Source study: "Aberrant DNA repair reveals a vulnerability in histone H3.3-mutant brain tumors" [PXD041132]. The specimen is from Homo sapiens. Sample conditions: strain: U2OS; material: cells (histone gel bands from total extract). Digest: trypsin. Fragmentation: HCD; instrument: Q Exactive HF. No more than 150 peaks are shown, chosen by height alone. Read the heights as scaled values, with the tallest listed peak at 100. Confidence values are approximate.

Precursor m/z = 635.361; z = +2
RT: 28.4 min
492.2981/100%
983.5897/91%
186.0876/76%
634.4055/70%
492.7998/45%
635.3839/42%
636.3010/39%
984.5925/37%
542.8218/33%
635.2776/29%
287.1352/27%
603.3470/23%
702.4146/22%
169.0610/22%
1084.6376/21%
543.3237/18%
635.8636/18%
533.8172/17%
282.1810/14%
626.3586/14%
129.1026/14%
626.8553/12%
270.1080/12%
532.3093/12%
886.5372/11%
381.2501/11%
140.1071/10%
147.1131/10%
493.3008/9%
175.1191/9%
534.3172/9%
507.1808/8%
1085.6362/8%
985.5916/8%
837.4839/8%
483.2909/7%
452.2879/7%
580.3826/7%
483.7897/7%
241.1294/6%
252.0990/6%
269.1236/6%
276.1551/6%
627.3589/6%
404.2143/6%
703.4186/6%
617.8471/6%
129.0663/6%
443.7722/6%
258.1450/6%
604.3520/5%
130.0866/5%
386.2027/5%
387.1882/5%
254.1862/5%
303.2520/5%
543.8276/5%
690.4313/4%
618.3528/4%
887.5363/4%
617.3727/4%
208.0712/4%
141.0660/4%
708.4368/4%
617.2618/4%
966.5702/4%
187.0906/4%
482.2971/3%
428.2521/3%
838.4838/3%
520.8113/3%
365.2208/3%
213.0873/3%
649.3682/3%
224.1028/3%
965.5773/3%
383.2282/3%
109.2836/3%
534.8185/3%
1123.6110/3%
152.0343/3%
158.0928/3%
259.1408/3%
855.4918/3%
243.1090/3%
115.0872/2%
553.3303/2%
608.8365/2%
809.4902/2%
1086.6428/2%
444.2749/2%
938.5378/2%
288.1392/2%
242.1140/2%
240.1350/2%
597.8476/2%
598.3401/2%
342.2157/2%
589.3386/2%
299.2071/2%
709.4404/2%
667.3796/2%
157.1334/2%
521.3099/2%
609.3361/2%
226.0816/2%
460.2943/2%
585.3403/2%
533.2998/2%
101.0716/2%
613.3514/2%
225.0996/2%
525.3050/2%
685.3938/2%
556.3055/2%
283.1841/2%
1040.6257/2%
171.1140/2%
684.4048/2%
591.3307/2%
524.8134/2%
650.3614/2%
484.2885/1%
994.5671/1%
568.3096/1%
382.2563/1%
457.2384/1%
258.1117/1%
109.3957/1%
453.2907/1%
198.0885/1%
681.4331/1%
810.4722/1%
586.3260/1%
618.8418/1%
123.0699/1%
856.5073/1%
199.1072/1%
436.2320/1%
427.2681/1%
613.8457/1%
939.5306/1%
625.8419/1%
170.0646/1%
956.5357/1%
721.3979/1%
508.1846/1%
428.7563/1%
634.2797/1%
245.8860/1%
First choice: GQTPK(prop)VAKQEK
Conf.: 90%
Modified residues: propionylation on K5; Elemental formula: C55H96N16O18; Calculated mass: 1268.7089 Da; Explained intensity: 69%; Backbone bonds with an ion: 9 of 10; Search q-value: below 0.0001; From protein: Ubiquitin-like FUBI-ribosomal protein eS30 fusion protein (FAU, P62861); Location: 88-98; Order not shown by the fragments: G1-Q2
Matched peaks: imm Q = 101.0716, y(1)-H2O = 129.1026, y(1)-NH3 = 130.0866, y(1) = 147.1131, a(2) = 158.0928, b(2)-NH3 = 169.0610, b(2)-NH3 13C = 170.0646, int VA = 171.1140, b(2) = 186.0876, b(2) 13C = 187.0906, int TP = 199.1072, int PK(prop)-CO = 254.1862, y(2)-H2O = 258.1450, a(3) = 259.1408, b(3)-H2O = 269.1236, b(3)-NH3 = 270.1080, y(2) = 276.1551, int PK(prop) = 282.1810, int PK(prop) 13C = 283.1841, b(3) = 287.1352, b(3) 13C = 288.1392, int VAK = 299.2071, int TPK(prop)-H2O = 365.2208, int PK(prop)V = 381.2501, int PK(prop)V 13C = 382.2563, int TPK(prop) = 383.2282, y(3)-H2O = 386.2027, y(3)-NH3 = 387.1882, y(3) = 404.2143, int VAKQ = 427.2681, y(7) 2+ = 443.7722, y(7) 2+ 13C = 444.2749, int PK(prop)VA = 452.2879, int PK(prop)VA 13C = 453.2907, int AKQE = 457.2384, int TPK(prop)V = 482.2971, y(8)-H2O 2+ = 483.2909, y(8)-H2O 2+ 13C = 483.7897, y(8)-H2O 2+ 13C2 = 484.2885, y(8) 2+ = 492.2981, y(8) 2+ 13C = 492.7998, y(8) 2+ 13C2 = 493.3008, y(4) = 532.3093, y(9)-H2O 2+ = 533.8172, y(9)-H2O 2+ 13C = 534.3172, y(9)-H2O 2+ 13C2 = 534.8185, y(9) 2+ = 542.8218, y(9) 2+ 13C = 543.3237, y(9) 2+ 13C2 = 543.8276, b(5) = 568.3096, int PK(prop)VAK = 580.3826, y(5)-H2O = 585.3403, y(5)-NH3 = 586.3260, y(10)-H2O 2+ = 597.8476, y(10)-NH3 2+ = 598.3401, y(5) = 603.3470, y(5) 13C = 604.3520, prec-H2O 2+ = 626.3586, prec-H2O 2+ 13C = 626.8553, prec-H2O 2+ 13C2 = 627.3589, b(6)-H2O = 649.3682, b(6) = 667.3796, y(6)-H2O = 684.4048, y(6)-NH3 = 685.3938, y(6) = 702.4146, y(6) 13C = 703.4186, int PK(prop)VAKQ = 708.4368, int PK(prop)VAKQ 13C = 709.4404, y(7) = 886.5372, y(7) 13C = 887.5363, y(8)-H2O = 965.5773, y(8)-NH3 = 966.5702, y(8) = 983.5897, y(8) 13C = 984.5925, y(8) 13C2 = 985.5916, b(9) = 994.5671, y(9) = 1084.6376, y(9) 13C = 1085.6362, y(9) 13C2 = 1086.6428, b(10) = 1123.6110